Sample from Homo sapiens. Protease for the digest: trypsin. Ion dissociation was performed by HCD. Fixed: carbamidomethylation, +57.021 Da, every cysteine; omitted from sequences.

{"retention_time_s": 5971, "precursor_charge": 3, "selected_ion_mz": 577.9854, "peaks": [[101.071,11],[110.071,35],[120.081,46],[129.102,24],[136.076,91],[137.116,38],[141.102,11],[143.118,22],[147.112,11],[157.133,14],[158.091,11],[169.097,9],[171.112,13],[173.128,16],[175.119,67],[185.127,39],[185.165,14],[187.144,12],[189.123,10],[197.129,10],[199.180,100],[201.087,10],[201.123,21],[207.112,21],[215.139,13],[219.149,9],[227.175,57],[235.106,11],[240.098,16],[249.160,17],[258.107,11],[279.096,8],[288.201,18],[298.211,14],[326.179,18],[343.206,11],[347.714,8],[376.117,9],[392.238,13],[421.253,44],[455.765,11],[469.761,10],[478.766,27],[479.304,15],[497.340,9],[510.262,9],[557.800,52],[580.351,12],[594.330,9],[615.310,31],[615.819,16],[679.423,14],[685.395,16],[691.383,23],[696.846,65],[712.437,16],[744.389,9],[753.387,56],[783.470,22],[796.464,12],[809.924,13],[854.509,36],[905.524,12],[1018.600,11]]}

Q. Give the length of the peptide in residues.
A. The peptide has 16 residues.

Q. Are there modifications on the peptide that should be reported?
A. Yes, the following: deamidation on N8.

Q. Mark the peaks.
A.
m/z 136.076: immonium Y
m/z 141.102: internal-PA-CO
m/z 143.118: internal-GI-CO
m/z 158.091: y1-NH3
m/z 169.097: internal-PA
m/z 171.112: internal-GI
m/z 175.119: y1
m/z 199.180: a2
m/z 227.175: b2
m/z 279.096: internal-YD
m/z 326.179: y3-NH3
m/z 343.206: y3
m/z 421.253: y8++
m/z 469.761: y9-H2O++
m/z 478.766: y9++
m/z 557.800: y11++
m/z 615.310: y12++
m/z 685.395: y7
m/z 696.846: y13++
m/z 744.389: y14-H2O++
m/z 753.387: y14++
m/z 809.924: y15++

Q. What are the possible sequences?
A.
- LLIYDASN(+0.98)RATGIPAR [99%]